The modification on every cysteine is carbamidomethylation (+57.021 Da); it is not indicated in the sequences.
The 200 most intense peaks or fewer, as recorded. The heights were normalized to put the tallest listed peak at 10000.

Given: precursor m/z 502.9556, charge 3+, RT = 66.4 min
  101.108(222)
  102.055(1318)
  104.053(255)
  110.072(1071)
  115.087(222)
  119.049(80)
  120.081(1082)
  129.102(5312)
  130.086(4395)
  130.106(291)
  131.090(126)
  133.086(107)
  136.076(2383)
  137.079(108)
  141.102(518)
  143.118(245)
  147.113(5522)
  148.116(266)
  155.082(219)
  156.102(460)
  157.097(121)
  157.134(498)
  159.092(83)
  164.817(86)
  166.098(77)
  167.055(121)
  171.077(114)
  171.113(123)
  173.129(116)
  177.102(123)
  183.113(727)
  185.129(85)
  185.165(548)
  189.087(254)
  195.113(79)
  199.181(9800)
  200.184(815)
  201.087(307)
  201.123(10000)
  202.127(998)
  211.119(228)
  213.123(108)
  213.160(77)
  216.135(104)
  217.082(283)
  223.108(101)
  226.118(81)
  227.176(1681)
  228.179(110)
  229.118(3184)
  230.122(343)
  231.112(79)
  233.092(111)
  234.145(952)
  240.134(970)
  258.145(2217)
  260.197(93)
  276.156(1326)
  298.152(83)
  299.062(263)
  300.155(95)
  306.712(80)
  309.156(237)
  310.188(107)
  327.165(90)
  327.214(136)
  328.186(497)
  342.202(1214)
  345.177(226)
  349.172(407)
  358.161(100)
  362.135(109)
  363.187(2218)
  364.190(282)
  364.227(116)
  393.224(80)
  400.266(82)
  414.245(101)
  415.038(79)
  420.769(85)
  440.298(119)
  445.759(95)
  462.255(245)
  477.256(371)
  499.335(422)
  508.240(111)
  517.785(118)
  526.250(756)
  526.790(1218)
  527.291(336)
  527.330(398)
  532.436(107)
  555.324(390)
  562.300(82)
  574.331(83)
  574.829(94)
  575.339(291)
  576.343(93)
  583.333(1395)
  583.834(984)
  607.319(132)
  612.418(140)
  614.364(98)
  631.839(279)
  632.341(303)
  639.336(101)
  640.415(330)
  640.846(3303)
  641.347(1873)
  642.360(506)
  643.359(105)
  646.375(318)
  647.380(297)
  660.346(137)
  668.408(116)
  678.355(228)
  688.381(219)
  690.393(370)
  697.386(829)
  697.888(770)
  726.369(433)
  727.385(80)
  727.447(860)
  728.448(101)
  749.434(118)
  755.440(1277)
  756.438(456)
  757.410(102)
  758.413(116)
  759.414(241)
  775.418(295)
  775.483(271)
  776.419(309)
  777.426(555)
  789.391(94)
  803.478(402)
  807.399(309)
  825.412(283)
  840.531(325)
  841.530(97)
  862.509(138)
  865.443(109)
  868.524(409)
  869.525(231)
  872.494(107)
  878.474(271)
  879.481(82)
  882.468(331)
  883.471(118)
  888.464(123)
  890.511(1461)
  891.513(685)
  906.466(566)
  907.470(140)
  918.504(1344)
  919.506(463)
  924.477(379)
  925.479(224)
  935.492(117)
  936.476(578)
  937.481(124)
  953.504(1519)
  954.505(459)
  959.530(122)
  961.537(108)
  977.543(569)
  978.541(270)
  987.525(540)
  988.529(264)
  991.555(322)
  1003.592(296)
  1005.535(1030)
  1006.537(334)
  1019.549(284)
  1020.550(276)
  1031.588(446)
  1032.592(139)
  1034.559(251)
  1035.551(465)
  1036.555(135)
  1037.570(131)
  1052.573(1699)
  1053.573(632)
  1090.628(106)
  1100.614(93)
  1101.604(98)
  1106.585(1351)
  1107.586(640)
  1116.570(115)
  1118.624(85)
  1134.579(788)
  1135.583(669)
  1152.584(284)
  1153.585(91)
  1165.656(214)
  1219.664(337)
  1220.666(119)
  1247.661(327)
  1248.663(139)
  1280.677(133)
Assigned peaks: 101.108 = Imm-K | 102.055 = Imm-E | 129.102 = y1-H2O | 130.086 = y1-NH3 | 130.106 = y1-H2O 13C | 131.090 = y1-NH3 13C | 136.076 = Imm-Y | 137.079 = Imm-Y 13C | 143.118 = internal-VA-CO | 147.113 = y1 | 148.116 = y1 13C | 171.113 = internal-VA | 173.129 = internal-SL-CO | 183.113 = internal-SL-H2O | 185.165 = internal-IV-CO | 189.087 = internal-SE-CO | 199.181 = a2 | 200.184 = a2 13C | 201.123 = internal-SL | 202.127 = internal-SL 13C | 213.160 = internal-IV | 217.082 = internal-SE | 227.176 = b2 | 228.179 = b2 13C | 229.118 = internal-LD | 230.122 = internal-LD 13C | 258.145 = y2-H2O | 276.156 = y2 | 327.214 = internal-VAR | 328.186 = internal-DIV | 342.202 = b3 | 345.177 = y3-H2O | 363.187 = y3 | 364.190 = y3 13C | 414.245 = internal-VARS | 440.298 = internal-IVAR | 477.256 = y8++ | 508.240 = y4-H2O | 517.785 = y9-H2O++ | 526.250 = y4 | 526.790 = y9++ | 527.291 = y9++ 13C | 574.331 = y10-H2O++ | 574.829 = y10-H2O++ 13C | 583.333 = y10++ | 583.834 = y10++ 13C | 631.839 = y11-H2O++ | 632.341 = y11-H2O++ 13C | 639.336 = y5 | 640.846 = y11++ | 641.347 = y11++ 13C | 688.381 = y12-H2O++ | 697.386 = y12++ | 697.888 = y12++ 13C | 726.369 = y6 | 840.531 = a8 | 841.530 = a8 13C | 865.443 = y7-NH3 | 868.524 = b8 | 869.525 = b8 13C | 882.468 = y7 | 883.471 = y7 13C | 935.492 = y8-H2O | 936.476 = y8-NH3 | 937.481 = y8-NH3 13C | 953.504 = y8 | 954.505 = y8 13C | 1034.559 = y9-H2O | 1035.551 = y9-NH3 | 1036.555 = y9-NH3 13C | 1052.573 = y9 | 1053.573 = y9 13C | 1165.656 = y10 | 1280.677 = y11
Proposed peptide: LLDIVARSLYSEK
Probability: 99%
Elemental formula: C68H115N17O21
Calculated mass: 1505.8453 Da
Intensity explained: 68%
Cleavages seen: 12 of 12
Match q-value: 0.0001
Protein: Heat shock protein 75 kDa, mitochondrial (Trap1, Q9CQN1)
Protein positions: 99-111
Precursor neutral mass: 1505.845 Da
Residues whose order the peaks leave open: none

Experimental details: The sample material stems from Mus musculus. Sample conditions: fraction: SAX fraction pH 3. The enzyme used for digestion was trypsin. Acquired with HCD fragmentation.